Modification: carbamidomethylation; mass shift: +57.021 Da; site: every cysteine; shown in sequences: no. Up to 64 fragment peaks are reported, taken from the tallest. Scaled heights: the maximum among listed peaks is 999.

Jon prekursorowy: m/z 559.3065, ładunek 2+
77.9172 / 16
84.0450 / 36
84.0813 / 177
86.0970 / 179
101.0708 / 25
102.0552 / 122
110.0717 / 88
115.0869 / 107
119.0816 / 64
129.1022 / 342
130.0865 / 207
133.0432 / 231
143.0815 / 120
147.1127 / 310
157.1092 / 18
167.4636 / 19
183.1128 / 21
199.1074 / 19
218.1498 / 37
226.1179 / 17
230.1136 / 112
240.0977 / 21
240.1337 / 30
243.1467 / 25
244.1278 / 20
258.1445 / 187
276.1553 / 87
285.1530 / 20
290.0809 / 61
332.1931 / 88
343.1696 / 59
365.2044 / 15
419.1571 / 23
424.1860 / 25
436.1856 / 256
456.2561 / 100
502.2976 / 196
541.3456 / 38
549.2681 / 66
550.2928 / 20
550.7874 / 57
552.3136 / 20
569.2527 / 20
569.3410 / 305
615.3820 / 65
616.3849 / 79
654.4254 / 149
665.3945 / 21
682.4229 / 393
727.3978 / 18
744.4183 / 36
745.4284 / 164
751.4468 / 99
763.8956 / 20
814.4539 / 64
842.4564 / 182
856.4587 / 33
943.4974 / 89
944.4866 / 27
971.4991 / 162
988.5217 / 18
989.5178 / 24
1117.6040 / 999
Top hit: RGELLLCEK (confidence 0.99)
Modified residues: only the fixed ones | Formula: C47H84N14O15S | Theoretical neutral mass: 1116.5961 Da | Explained intensity: 74% | Cleavages seen: 6 of 8 | Observed mass: 1116.598 Da | Order not shown by the fragments: R1-E3
Peak identities:
84.0450: imm. E-H2O
84.0813: imm. K-NH3
86.0970: imm. L/I
102.0552: imm. E
129.1022: y(1)-H2O
130.0865: y(1)-NH3
133.0432: imm. C(cam)
147.1127: y(1)
258.1445: y(2)-H2O
276.1553: y(2)
290.0809: internal-CE
343.1696: b(3)
419.1571: y(3)-NH3
436.1856: y(3)
456.2561: b(4)
541.3456: a(5)
549.2681: y(4)
550.2928: p-H2O++
550.7874: p-NH3++
552.3136: b(5)-NH3
569.3410: b(5)
654.4254: a(6)
665.3945: b(6)-NH3
682.4229: b(6)
814.4539: a(7)
842.4564: b(7)
943.4974: y(8)-H2O
971.4991: b(8)
1117.6040: p

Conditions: Sampled organism(s): Verticillium dahliae JR2. Sample details: strain: JR2; material: mycelium; medium: simulated xylem medium; time: 2 days; extract: GFP pull-down eluate. Proteolysis: trypsin. These spectra were measured on Q Exactive HF. Fragment m/z values are singly charged equivalents where a charge could be assigned, and as recorded otherwise.